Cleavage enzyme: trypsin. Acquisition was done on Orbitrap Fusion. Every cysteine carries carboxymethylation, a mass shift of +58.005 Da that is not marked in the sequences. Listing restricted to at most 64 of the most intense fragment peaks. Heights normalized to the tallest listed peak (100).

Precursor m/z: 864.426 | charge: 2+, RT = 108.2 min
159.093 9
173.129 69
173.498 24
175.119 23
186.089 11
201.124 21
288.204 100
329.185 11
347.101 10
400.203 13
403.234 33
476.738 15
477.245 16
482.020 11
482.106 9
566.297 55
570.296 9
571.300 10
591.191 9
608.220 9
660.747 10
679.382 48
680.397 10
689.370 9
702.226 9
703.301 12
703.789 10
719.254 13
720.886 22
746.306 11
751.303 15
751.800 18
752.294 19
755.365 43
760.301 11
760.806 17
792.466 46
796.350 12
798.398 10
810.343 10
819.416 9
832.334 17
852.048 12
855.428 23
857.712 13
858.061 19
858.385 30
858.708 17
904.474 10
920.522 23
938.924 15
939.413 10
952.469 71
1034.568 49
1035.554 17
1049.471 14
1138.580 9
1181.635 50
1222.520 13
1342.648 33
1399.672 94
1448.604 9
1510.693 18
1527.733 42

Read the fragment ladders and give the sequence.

Converting the precursor at m/z 864.426 (2+) to neutral mass gives 1726.837 Da.

y series (read from the C-terminus; start 19.018, water plus a proton):
y1 175.119: +156.101 = R
y2 288.204: +113.085 = L/I
y3 403.234: +115.030 = D
y4 566.297: +163.063 = Y
y5 679.382: +113.085 = L/I
y6 792.466: +113.084 = L/I
y7 920.522: +128.056 = Q
y8 1034.568: +114.046 = N
y9 1181.635: +147.067 = F
y10 1342.648: +161.013 = C(+58.01)
y11 1399.672: +57.024 = G
y12 1527.733: +128.061 = Q
Mass difference, last y ion to MH+: 200.11 = possibly L/I + S, or T + V (order not shown)

Take a proton (1.007) as the start and read the b series from the N-terminus:
b2 201.124: +200.117 = possibly L/I + S, or T + V (order not shown)
b3 329.185: +128.061 = Q
b 1049.471: +720.286 = an unresolved gap

So far the sequence reads <200.117>QGCFNQLLYDLR, with masses in place of the unread parts. L stands for leucine or isoleucine, which have the same mass.

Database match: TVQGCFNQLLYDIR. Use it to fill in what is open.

200.117: TV, 200.116 by calculation
Calculated mass 1726.835 Da; observed 1726.837 Da.

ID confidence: 0.99
Matched peaks:
a2	173.129
y1	175.119
QG internal	186.089
b2	201.124
y2	288.204
b3	329.185
QGC internal	347.101
y3	403.234
y4	566.297
y5	679.382
y12-H2O 2+	755.365
y6	792.466
prec-H2O 2+	855.428
y7	920.522
y8	1034.568
b9	1049.471
y9	1181.635
y10	1342.648
y11	1399.672
y12-NH3	1510.693
y12	1527.733